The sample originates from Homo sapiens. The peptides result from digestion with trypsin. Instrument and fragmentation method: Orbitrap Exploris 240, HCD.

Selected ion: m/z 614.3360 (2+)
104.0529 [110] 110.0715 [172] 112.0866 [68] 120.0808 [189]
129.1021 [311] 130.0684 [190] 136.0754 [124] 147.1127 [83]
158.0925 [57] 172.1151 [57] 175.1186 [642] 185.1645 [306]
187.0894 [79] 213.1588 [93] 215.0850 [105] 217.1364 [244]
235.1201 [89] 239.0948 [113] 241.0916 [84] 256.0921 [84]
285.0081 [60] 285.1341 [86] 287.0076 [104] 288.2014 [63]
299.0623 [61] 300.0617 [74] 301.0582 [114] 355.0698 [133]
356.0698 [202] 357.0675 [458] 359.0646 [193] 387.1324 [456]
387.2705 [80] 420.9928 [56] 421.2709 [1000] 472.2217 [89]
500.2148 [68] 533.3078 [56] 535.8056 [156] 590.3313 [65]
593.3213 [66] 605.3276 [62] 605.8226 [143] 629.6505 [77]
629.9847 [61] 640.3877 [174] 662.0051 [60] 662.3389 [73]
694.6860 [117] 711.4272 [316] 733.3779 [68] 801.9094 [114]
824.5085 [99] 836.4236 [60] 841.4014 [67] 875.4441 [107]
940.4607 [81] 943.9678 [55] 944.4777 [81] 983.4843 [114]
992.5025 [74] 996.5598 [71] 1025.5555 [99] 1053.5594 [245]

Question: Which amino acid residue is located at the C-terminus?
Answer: Residue: arginine (R).

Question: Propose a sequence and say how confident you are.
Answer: (+26.02)-MGGDIANRVLR [very likely, 85%]

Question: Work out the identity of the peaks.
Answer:
y7++ 421.2709
y1 175.1186
b4 387.1324
y6-NH3 711.4272
int VL-CO 185.1645
b10 1053.5594
a1 130.0684
y5-NH3 640.3877
y10++ 535.8056
parent-NH3++ 605.8226
immonium M 104.0529
b2 215.0850
a10 1025.5555
y7-NH3 824.5085
int VL 213.1588
a5 472.2217
b9 940.4607
y3 387.2705
a2 187.0894
y9-NH3 996.5598
immonium R-NH3 112.0866
b5 500.2148
b8 841.4014
y2 288.2014
parent-H2O++ 605.3276
y1-NH3 158.0925

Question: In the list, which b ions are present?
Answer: b2, b4, b5, b8, b9 and b10.

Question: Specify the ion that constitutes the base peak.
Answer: m/z 421.2709 represents y7++, namely the last 7 residues (IANRVLR), charge 2+.

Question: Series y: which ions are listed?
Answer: y1, y2, y3, y7 and y10.